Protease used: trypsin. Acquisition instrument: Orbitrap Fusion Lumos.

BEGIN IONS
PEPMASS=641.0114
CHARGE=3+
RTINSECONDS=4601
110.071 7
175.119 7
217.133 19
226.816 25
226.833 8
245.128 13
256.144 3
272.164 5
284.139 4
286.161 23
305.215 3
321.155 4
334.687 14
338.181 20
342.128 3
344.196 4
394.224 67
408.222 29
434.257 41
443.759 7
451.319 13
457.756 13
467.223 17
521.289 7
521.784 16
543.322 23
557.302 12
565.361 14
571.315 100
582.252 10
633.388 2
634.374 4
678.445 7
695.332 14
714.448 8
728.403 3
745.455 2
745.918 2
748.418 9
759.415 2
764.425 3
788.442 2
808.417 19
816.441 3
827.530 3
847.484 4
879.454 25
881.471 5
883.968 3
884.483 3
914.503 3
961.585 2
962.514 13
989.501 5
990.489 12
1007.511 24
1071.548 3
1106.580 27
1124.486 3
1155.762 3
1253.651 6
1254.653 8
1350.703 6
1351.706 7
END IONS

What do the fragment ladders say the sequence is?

The neutral mass is 1920.012 Da for the 3+ precursor at m/z 641.0114.

y series read C-terminus first; origin at water plus a proton (19.018):
y1 175.119: +156.101 = R
y2 338.181: +163.062 = Y
y3 467.223: +129.042 = E
y4 582.252: +115.029 = D
y5 695.332: +113.080 = L/I
y6 808.417: +113.085 = L/I
y7 879.454: +71.037 = A
y8 1007.511: +128.057 = Q
y9 1106.580: +99.069 = V
y10 1253.651: +147.071 = F
y11 1350.703: +97.052 = P
Subtract the last y ion from the whole peptide (MH+): 570.32 = a gap consistent with E + H, after taking off the terminal +304.21

Reading from the N-terminal end, the b series starts at a proton (1.007):
b1 434.257: +433.250 = E with the terminal +304.21
b2 571.315: +137.058 = H
b(n) 914.503: +343.188 = a gap that this step does not resolve

Answer: the peptide is [+304.2071]-EHPFVQALIDEYR, with calculated mass 1920.007 Da. Telling L from I takes more than these masses.

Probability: 99%
What each peak is: 110.07: H immonium, 175.12: y1, 217.13: internal PF-CO, 245.13: internal PF, 286.16: b2 2+, 305.22: cleaved tag, 321.16: y2-NH3, 334.69: b3 2+, 338.18: y2, 344.20: internal PFV, 408.22: b4 2+, 434.26: b1, 457.76: b5 2+, 467.22: y3, 521.78: b6 2+, 543.32: a2, 557.30: b7 2+, 571.32: b2, 582.25: y4, 695.33: y5, 808.42: y6, 879.45: y7, 914.50: b5, 989.50: y8-H2O, 990.49: y8-NH3, 1007.51: y8, 1106.58: y9, 1253.65: y10, 1254.65: y10 M+1, 1350.70: y11, 1351.71: y11 M+1
Probable second peptide in the scan: [+304.2071]-TDLNVDPWINK[+304.2071]/3 at m/z 641.70, with 451.32: y1, 521.29: b2, 565.36: y2, 634.37: b3, 678.45: y3, 748.42: b4, 847.48: b5, 962.51: b6